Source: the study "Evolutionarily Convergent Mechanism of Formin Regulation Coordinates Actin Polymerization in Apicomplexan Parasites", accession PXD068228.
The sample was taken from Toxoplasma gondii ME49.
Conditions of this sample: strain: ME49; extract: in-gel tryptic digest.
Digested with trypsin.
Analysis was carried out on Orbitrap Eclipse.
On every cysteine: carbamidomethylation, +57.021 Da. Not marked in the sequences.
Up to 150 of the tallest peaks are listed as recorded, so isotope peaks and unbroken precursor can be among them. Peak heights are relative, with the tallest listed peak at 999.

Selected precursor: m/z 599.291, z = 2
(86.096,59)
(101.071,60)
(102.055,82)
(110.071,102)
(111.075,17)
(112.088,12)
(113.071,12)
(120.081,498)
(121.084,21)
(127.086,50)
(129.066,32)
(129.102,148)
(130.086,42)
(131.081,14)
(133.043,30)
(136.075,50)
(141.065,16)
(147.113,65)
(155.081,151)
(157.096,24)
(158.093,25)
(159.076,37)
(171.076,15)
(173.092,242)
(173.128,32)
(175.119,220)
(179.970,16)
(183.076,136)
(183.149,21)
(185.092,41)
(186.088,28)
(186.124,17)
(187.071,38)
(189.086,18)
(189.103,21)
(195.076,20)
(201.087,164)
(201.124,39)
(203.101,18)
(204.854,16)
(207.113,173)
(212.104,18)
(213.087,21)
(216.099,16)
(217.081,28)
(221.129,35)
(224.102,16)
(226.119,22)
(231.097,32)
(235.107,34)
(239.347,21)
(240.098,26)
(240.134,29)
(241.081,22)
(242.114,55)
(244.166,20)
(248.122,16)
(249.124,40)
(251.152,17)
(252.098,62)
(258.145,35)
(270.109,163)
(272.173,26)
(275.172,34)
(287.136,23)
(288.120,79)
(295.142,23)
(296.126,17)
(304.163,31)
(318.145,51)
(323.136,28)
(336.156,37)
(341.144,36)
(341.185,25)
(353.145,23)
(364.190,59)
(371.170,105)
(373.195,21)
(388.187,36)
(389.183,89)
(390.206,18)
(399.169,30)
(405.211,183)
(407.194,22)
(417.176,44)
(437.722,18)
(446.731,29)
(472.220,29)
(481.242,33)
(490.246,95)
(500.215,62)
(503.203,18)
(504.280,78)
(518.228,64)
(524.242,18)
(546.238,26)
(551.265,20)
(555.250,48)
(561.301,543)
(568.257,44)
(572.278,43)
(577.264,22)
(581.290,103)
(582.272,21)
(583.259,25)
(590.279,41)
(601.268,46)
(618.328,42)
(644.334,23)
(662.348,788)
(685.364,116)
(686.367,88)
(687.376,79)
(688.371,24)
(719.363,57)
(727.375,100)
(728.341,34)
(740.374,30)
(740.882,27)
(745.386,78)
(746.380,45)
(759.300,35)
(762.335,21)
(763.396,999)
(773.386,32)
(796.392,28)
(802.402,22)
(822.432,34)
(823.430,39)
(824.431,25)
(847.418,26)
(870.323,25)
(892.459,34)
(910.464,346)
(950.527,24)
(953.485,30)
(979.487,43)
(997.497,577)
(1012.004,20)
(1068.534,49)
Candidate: EASFTTGVTER (prob. 0.99)
Modified residues: none
Molecular formula: C50H80N14O20
Matched intensity: 66%
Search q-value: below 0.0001
Protein match: WD domain, G-beta repeat-containing protein (TGME49_269900, S8EY86)
Neutral mass: 1196.567 Da
Residues whose order the peaks leave open: none
Fragment assignments: 175.119 [y1] | 304.163 [y2] | 405.211 [y3] | 504.280 [y4] | 561.301 [y5] | 662.348 [y6] | 763.396 [y7] | 910.464 [y8] | 997.497 [y9] | 1068.534 [y10] | 201.087 [b2] | 288.120 [b3] | 158.093 [y1-NH3] | 287.136 [y2-NH3] | 388.187 [y3-NH3] | 644.334 [y6-H2O] | 745.386 [y7-H2O] | 373.195 [y7-H2O++] | 892.459 [y8-H2O] | 446.731 [y8-H2O++] | 979.487 [y9-H2O] | 490.246 [y9-H2O++] | 183.076 [b2-H2O] | 270.109 [b3-H2O] | 417.176 [b4-H2O] | 518.228 [b5-H2O] | 102.055 [a1] | 173.092 [a2] | 129.102 [int. GV-CO] | 131.081 [int. AS-CO] | 141.065 [int. AS-H2O] | 157.096 [int. GV] | 159.076 [int. AS] | 173.128 [int. VT-CO] | 201.124 [int. VT] | 207.113 [int. SF-CO] | 213.087 [int. TE-H2O] | 221.129 [int. FT-CO] | 231.097 [int. TE] | 235.107 [int. SF] | 240.134 [int. TGV-H2O] | 249.124 [int. FT] | 258.145 [int. TGV] | 318.145 [int. SFT-H2O] | 336.156 [int. SFT] | 407.194 [int. ASFT] | 112.088 [imm R-NH3] | 120.081 [imm F] | 121.084 [imm F iso1]